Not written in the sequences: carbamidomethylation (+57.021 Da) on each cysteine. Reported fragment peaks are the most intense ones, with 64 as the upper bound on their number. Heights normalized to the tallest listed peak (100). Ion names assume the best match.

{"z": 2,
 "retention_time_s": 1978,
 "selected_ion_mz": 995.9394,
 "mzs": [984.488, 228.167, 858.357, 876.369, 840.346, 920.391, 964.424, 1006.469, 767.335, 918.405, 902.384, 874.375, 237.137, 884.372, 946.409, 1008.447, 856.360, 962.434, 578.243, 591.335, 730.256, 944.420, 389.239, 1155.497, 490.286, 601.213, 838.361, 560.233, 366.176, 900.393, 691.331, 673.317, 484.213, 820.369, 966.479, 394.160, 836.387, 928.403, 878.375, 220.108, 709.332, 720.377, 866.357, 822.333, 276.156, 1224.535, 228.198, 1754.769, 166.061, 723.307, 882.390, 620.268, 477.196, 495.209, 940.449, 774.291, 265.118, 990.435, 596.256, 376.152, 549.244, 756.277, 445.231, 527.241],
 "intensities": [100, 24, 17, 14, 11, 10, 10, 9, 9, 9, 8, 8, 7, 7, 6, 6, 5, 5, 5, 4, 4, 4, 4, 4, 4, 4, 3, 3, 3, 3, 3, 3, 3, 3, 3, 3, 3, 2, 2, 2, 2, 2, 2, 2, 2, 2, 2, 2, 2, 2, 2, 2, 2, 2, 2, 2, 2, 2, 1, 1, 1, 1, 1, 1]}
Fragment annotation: 484.213: y4 | 767.335: y7 | 1155.497: y11 | 578.243: y11^2 | 1754.769: y16 | 946.409: y17^2 | 237.137: b2 | 366.176: b3 | 723.307: b6 | 836.387: b7 | 1224.535: b11 | 878.375: y8-H2O | 876.369: b8-NH3
Call: VHENENIGTTEPGEHQEA (highly likely)
PTMs: none
Molecular formula: C81H123N25O34
Intensity explained: 16%
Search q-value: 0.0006

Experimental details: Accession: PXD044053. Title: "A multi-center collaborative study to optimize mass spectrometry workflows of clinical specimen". Species sampled: Homo sapiens. Peptides were generated by digestion with trypsin. Which fragmentation method? HCD.